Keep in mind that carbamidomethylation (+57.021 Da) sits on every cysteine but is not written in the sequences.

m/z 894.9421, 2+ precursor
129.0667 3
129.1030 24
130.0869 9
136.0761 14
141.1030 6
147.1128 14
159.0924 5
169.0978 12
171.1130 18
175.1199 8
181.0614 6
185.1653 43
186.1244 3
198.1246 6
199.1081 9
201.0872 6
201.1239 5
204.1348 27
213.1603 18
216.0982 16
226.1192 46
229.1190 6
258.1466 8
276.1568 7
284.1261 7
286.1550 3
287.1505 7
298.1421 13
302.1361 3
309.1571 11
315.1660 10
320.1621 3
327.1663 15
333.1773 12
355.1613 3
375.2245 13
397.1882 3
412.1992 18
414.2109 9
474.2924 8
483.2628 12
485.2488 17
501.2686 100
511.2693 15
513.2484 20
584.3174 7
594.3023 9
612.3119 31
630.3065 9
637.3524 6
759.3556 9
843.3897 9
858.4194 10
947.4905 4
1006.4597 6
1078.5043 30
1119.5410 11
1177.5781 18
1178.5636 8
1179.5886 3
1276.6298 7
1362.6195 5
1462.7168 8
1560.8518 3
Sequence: TPQWVVGYVEEPAEGK
Confidence: 99%
Alternatives: none
Modifications: none
Matched intensity: 75%
Backbone bonds with an ion: 12 of 15
Protein's organism: Sordaria macrospora
Precursor neutral mass: 1787.870 Da
Peak labels: 147.1128 [y(1)] | 204.1348 [y(2)] | 333.1773 [y(3)] | 501.2686 [y(5)] | 630.3065 [y(6)] | 759.3556 [y(7)] | 858.4194 [y(8)] | 1078.5043 [y(10)] | 1177.5781 [y(11)] | 1276.6298 [y(12)] | 1462.7168 [y(13)] | 199.1081 [b(2)] | 327.1663 [b(3)] | 513.2484 [b(4)] | 612.3119 [b(5)] | 129.1030 [y(1)-H2O] | 130.0869 [y(1)-NH3] | 186.1244 [y(2)-H2O] | 315.1660 [y(3)-H2O] | 483.2628 [y(5)-H2O] | 309.1571 [b(3)-H2O] | 594.3023 [b(5)-H2O] | 171.1130 [a(2)] | 485.2488 [a(4)] | 584.3174 [a(5)] | 141.1030 [internal PA-CO] | 169.0978 [internal PA] | 198.1246 [internal PQ-CO] | 201.0872 [internal AE] | 201.1239 [internal VE-CO] | 226.1192 [internal PQ] | 229.1190 [internal VE] | 286.1550 [internal WV] | 298.1421 [internal EPA] | 320.1621 [internal VGY] | 355.1613 [internal PAEG] | 412.1992 [internal PQW] | 414.2109 [internal QWV] | 511.2693 [internal PQWV] | 136.0761 [imm(Y)] | 159.0924 [imm(W)]

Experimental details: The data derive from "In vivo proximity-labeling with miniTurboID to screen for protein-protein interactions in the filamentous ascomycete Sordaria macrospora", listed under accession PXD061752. Sampled organism(s): Sordaria macrospora. Sample details: material: mycelium, biotin affinity-enriched proteins; medium: Biomalt maize medium. Digestion enzyme: trypsin. Acquisition was done on Q Exactive HF. Charge deconvolution was applied to those fragments whose charge was readable.